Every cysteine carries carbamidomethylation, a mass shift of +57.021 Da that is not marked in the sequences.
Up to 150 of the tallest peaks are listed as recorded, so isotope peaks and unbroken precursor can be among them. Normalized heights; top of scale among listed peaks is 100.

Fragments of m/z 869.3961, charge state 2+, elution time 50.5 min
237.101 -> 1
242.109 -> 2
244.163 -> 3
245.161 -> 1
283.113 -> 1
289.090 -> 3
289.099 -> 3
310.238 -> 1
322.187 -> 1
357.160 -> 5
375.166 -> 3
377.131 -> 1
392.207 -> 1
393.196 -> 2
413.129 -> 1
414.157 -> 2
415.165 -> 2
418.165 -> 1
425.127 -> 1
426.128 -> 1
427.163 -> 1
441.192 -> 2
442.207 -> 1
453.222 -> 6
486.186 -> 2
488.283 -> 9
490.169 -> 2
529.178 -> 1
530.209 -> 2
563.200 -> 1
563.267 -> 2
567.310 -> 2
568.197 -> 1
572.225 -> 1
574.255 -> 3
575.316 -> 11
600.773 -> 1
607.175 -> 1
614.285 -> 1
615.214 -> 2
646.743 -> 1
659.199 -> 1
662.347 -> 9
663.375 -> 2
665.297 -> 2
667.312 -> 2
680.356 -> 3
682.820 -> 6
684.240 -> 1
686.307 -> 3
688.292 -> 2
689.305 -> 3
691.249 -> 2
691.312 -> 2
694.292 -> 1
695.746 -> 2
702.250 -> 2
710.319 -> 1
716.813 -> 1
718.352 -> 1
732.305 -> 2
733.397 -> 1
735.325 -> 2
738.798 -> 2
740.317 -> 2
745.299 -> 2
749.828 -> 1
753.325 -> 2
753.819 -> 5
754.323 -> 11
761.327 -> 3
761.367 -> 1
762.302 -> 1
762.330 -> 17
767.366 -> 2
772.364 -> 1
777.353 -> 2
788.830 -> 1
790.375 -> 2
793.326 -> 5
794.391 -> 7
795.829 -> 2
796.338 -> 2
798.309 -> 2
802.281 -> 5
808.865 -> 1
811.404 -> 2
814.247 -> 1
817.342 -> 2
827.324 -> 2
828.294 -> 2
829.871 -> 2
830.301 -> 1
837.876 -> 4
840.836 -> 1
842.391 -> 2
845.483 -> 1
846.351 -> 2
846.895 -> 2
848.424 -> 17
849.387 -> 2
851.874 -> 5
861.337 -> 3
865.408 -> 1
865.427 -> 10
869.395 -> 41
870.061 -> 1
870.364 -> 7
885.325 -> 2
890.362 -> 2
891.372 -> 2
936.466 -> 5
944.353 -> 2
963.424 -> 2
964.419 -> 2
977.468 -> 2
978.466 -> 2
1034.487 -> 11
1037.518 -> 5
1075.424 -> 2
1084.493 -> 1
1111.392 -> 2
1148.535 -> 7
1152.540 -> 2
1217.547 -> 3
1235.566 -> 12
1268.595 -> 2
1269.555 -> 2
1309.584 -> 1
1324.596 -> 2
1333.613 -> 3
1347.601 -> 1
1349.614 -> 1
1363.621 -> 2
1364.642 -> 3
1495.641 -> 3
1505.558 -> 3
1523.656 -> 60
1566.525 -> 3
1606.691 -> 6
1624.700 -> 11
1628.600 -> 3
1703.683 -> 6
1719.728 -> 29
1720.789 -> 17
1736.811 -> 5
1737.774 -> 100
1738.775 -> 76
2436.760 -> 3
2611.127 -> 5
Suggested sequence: ITCQSNGEWSSPFPK
Confidence: 99%
PTMs: only the fixed ones; Calculated monoisotopic mass: 1736.7828 Da; Matched intensity: 56%; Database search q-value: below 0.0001; Observed mass: 1736.778 Da; Order not shown by the fragments: P12-F13, P14-K15
Marked peaks:
244.16,y2
488.28,y4
575.32,y5
662.35,y6
848.42,y7
977.47,y8
1034.49,y9
1148.54,y10
1235.57,y11
1363.62,y12
1523.66,y13
762.33,y13++
1624.70,y14
375.17,b3
761.33,b7
890.36,b8
1217.55,y11-H2O
753.33,y13-H2O++
753.82,y13-NH3++
1606.69,y14-H2O
357.16,b3-H2O
869.40,precursor++
1737.77,precursor
490.17,internal-CQSN
891.37,b8 isotope
978.47,y8 isotope
1738.78,precursor isotope

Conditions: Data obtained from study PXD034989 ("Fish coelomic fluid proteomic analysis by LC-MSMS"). Proteolysis was carried out with trypsin. Acquisition instrument: timsTOF Pro.